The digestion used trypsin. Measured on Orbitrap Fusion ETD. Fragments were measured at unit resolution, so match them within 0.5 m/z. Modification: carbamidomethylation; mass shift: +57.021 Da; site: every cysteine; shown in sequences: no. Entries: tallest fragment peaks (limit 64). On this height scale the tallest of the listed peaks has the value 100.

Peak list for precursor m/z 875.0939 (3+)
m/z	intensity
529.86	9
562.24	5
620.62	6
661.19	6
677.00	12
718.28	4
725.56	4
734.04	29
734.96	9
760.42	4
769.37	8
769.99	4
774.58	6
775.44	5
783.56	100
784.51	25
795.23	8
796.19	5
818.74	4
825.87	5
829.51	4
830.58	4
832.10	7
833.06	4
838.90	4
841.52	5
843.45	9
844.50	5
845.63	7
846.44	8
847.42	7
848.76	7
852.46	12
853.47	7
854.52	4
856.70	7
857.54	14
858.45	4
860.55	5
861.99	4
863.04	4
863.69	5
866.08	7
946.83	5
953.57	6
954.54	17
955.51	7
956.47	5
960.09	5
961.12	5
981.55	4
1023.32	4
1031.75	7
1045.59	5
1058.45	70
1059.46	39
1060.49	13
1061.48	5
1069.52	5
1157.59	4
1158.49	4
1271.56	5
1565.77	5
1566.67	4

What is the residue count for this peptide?
A total of 24 residues.

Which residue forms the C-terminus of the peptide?
R, that is, arginine.

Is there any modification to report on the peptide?
None to report.

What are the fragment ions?
529.86 [y10(2+)]; 562.24 [y5]; 677.00 [b12(2+)]; 718.28 [y7]; 734.04 [b13(2+)]; 783.56 [b14(2+)]; 832.10 [b15(2+)]; 846.44 [y8]; 953.57 [b17(2+)]; 1031.75 [b19(2+)]; 1058.45 [y10]; 1059.46 [y10+i]; 1157.59 [y11]; 1271.56 [y12]; 1565.77 [b14]; 1566.67 [b14+i]

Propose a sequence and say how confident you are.
ARPPSEHSTEFLNVPDQGVAGMQR (0.99)

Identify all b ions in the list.
b12, b13, b14, b15, b17 and b19.

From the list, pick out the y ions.
y5, y7, y8, y10, y11 and y12.